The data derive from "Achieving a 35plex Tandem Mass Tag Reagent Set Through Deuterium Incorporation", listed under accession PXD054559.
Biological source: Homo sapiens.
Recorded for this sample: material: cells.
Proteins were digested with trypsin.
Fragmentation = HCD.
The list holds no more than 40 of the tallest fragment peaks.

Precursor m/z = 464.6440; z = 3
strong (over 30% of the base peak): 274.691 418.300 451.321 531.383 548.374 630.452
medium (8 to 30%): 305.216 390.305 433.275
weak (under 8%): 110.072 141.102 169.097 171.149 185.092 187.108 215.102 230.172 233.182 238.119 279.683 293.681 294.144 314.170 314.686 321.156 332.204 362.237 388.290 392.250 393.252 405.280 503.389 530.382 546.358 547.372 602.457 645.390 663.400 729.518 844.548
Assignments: 187.108 [VD-CO internal], 215.102 [VD internal], 274.691 [y2++], 305.216 [tag ion], 314.170 [VVD internal], 332.204 [y3++], 390.305 [a1+], 418.300 [b1+], 451.321 [y1+], 503.389 [a2+], 531.383 [b2+], 548.374 [y2+], 602.457 [a3+], 630.452 [b3+], 645.390 [y3-H2O+], 663.400 [y3+], 729.518 [b4+], 844.548 [b5+]
Putative peptide: [TMTpro]-LLVVDPK[TMTpro] (prob. 99%)
Mods: a TMTpro tag on the N-terminus and a TMTpro tag on K7; Molecular formula: C53[13C]14H116N10[15N]4O16; Precursor error: +4.1 ppm; Explained intensity: 86%; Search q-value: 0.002; Order taken from the database: none